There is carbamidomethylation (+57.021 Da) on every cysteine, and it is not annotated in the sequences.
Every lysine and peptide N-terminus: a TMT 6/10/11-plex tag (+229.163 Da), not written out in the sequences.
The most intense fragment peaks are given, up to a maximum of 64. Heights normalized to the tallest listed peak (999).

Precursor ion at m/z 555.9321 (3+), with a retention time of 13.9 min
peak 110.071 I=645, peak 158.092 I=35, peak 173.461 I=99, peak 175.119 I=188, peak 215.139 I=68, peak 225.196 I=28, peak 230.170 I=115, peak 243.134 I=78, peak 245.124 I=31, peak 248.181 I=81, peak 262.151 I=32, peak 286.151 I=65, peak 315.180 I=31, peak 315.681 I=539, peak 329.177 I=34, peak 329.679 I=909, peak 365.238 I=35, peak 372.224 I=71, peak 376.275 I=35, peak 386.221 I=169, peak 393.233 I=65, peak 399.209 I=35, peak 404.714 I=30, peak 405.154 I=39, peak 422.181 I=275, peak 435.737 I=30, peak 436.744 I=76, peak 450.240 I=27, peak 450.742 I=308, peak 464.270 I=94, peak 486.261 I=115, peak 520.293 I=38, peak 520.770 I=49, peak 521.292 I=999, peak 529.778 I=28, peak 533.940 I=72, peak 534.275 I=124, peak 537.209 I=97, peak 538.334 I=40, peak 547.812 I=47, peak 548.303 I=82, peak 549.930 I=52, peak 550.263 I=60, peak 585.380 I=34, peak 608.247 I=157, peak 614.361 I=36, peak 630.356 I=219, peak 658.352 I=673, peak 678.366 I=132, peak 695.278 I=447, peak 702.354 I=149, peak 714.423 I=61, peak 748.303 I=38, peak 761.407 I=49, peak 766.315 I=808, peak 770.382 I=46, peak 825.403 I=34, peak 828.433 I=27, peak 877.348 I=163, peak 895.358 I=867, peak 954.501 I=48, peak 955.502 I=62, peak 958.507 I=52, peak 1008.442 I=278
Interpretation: YAGHLEASADCSR (very high, 99%)
Molecular formula: C66[13C]4H109N20[15N]O24S
Calculated mass: 1664.7780 Da
Matched intensity: 78%
Organism: Homo sapiens
Neutral mass: 1664.774 Da
Residues the ladder does not order: none
Marked peaks: b3 521.292, b4^2 329.679, y8 895.358, y7 766.315, b4 658.352, immonium H 110.071, y6 695.278, b6^2 450.742, y9 1008.442, y3 422.181, a4 630.356, y1 175.119, b5^2 386.221, y8-H2O 877.348, y5 608.247, intact tag 230.170, b7^2 486.261, y4 537.209, b2 464.270, LE internal 243.134, LE-CO internal 215.139, b1 393.233, precursor-NH3^3 550.263, precursor-H2O^3 549.930, b8-H2O^2 520.770, y3-NH3 405.154, y7-H2O 748.303, y1-NH3 158.092, a1 365.238, y2 262.151, y2-NH3 245.124, b8^2 529.778

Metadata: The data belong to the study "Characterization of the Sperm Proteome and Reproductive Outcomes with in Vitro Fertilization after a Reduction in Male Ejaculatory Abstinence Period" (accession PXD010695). This one is from Homo sapiens. Sample conditions: material: sperm from semen; clinical group: normal. Proteolysis was carried out with trypsin. Instrument = Orbitrap Fusion; fragmentation = HCD.